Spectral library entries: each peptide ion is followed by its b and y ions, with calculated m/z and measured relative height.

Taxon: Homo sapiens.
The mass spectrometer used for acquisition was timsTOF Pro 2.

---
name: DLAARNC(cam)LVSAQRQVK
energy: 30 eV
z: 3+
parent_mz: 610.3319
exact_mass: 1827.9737
mz_values: [229.118, 300.155, 374.240, 507.263, 586.298, 729.437, 765.420, 792.407, 800.939, 801.367, 816.469, 841.941, 914.451, 915.537, 1013.520]
intensity_values: [100, 46, 40, 79, 74, 25, 52, 56, 13, 30, 41, 45, 65, 21, 23]
annotation: ["b2", "b3", "y3", "b9^2", "b11^2", "y6", "y13^2", "b14^2", "y14^2", "b7", "y7", "b15^2", "b8", "y8", "b9"]

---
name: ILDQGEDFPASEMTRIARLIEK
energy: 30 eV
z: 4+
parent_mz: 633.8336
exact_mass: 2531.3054
mz_values: [342.202, 470.261, 615.871, 656.325, 658.425, 680.392, 723.909, 759.427, 771.352, 807.953, 881.488, 918.420, 939.001, 1003.522, 1032.033]
intensity_values: [44, 23, 58, 43, 4, 48, 62, 45, 33, 100, 51, 4, 39, 58, 34]
annotation: ["b3", "b4", "y10^2", "b6", "y5", "y11^2", "y12^2", "y13^2", "b7", "y14^2", "y15^2", "b8", "y16^2", "y17^2", "y18^2"]

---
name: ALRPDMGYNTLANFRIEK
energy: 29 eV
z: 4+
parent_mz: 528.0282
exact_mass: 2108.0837
mz_values: [371.189, 495.790, 509.742, 545.341, 546.314, 553.309, 603.336, 684.350, 684.867, 692.409, 709.348, 713.378, 741.371, 778.898, 806.452, 877.489, 904.435, 990.573, 1018.477, 1091.621]
intensity_values: [71, 61, 69, 13, 44, 63, 46, 31, 43, 23, 24, 39, 100, 40, 56, 47, 37, 54, 27, 12]
annotation: ["b7^2", "y8^2", "b9^2", "y4", "y9^2", "b5", "y10^2", "b6", "y11^2", "y5", "b13^2", "y12^2", "b7", "y13^2", "y6", "y7", "b8", "y8", "b9", "y9"]

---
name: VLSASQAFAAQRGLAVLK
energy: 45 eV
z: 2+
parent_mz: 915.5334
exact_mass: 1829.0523
mz_values: [260.197, 359.265, 458.261, 586.320, 657.357, 756.509, 804.425, 875.462, 884.568, 955.605, 1026.642, 1173.710, 1230.659, 1244.747, 1372.806, 1617.907]
intensity_values: [100, 83, 75, 50, 84, 72, 50, 57, 90, 20, 29, 46, 37, 42, 79, 14]
annotation: ["y2", "y3", "b5", "b6", "b7", "y7", "b8", "b9", "y8", "y9", "y10", "y11", "b12", "y12", "y13", "y16"]

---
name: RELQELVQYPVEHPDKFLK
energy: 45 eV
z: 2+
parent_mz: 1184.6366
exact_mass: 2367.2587
mz_values: [535.360, 868.489, 996.547, 1355.732, 1484.774]
intensity_values: [100, 13, 55, 11, 91]
annotation: ["y4", "b7", "b8", "b11", "b12"]

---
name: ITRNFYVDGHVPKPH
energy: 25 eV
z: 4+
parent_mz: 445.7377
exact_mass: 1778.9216
mz_values: [357.706, 371.240, 381.224, 386.217, 443.730, 478.277, 485.283, 493.264, 574.796, 577.346, 632.352, 771.426, 795.415, 886.453, 985.521]
intensity_values: [43, 29, 34, 46, 45, 100, 36, 29, 45, 33, 63, 4, 35, 20, 45]
annotation: ["y6^2", "b3", "y3", "y7^2", "y8^2", "y4", "b4", "y9^2", "y10^2", "y5", "b5", "y7", "b6", "y8", "y9"]

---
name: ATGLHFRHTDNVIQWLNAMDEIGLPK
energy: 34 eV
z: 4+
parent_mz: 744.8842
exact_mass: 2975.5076
mz_values: [244.166, 357.250, 414.271, 511.270, 527.355, 544.276, 568.783, 625.805, 627.325, 656.398, 675.339, 731.881, 771.425, 795.910, 888.950, 902.465, 945.492, 973.502, 1002.514, 1021.533, 1038.032, 1087.545, 1103.552, 1161.066, 1200.629, 1225.587, 1349.671, 1514.767]
intensity_values: [36, 23, 3, 44, 35, 24, 36, 79, 17, 34, 87, 34, 54, 100, 49, 51, 32, 18, 29, 39, 41, 21, 29, 14, 16, 28, 22, 8]
annotation: ["y2", "y3", "y4", "b9^2", "y5", "y10^2", "b10^2", "b11^2", "b6", "y6", "b12^2", "b13^2", "y7", "b14^2", "b15^2", "y8", "b16^2", "y9", "b17^2", "b9", "b18^2", "y10", "b19^2", "b20^2", "y11", "b21^2", "b12", "y13"]

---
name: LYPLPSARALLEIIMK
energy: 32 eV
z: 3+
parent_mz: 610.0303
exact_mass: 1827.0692
mz_values: [277.155, 278.153, 622.873, 671.376, 671.400, 727.942, 776.468]
intensity_values: [53, 56, 75, 50, 100, 57, 56]
annotation: ["b2", "y2", "y11^2", "b6", "y12^2", "y13^2", "y14^2"]

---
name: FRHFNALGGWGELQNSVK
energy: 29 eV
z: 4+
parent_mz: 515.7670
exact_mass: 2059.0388
mz_values: [333.213, 351.677, 387.196, 441.236, 447.256, 472.248, 500.759, 559.285, 575.315, 588.304, 593.799, 622.310, 644.338, 686.831, 688.399, 702.347, 743.373, 773.384, 817.441, 874.463, 886.468, 943.490, 1000.511, 1243.612]
intensity_values: [26, 64, 54, 19, 48, 53, 75, 43, 52, 37, 47, 48, 52, 46, 100, 27, 19, 82, 23, 41, 36, 36, 40, 21]
annotation: ["y3", "b5^2", "b6^2", "b3", "y4", "b8^2", "b9^2", "y10^2", "y5", "b4", "b10^2", "b11^2", "y12^2", "b12^2", "y6", "b5", "b13^2", "b6", "y7", "y8", "b7", "b8", "b9", "b11"]